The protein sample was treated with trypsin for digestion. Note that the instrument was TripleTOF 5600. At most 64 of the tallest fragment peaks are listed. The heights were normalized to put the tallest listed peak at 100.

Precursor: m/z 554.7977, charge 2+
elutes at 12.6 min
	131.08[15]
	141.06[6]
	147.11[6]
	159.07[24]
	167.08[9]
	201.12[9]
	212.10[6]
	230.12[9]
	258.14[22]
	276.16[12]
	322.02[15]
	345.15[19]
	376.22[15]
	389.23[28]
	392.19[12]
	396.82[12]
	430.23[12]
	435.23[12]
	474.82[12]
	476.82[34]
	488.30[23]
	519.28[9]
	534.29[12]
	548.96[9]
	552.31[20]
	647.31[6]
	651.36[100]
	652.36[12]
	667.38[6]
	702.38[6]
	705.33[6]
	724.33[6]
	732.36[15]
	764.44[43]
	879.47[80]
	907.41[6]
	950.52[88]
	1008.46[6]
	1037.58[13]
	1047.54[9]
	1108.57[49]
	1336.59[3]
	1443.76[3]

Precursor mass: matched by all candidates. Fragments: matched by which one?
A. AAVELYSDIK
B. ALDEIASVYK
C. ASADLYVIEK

Best fit: C
b and y ion matches: 1 for A, 1 for B and 10 for C.

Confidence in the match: 0.99
Identified fragments:
276.16 → y2
488.30 → y4
651.36 → y5
764.44 → y6
879.47 → y7
950.52 → y8
519.28 → y9 2+
159.07 → b2
230.12 → b3
345.15 → b4
258.14 → y2-H2O
141.06 → b2-H2O
212.10 → b3-H2O
131.08 → a2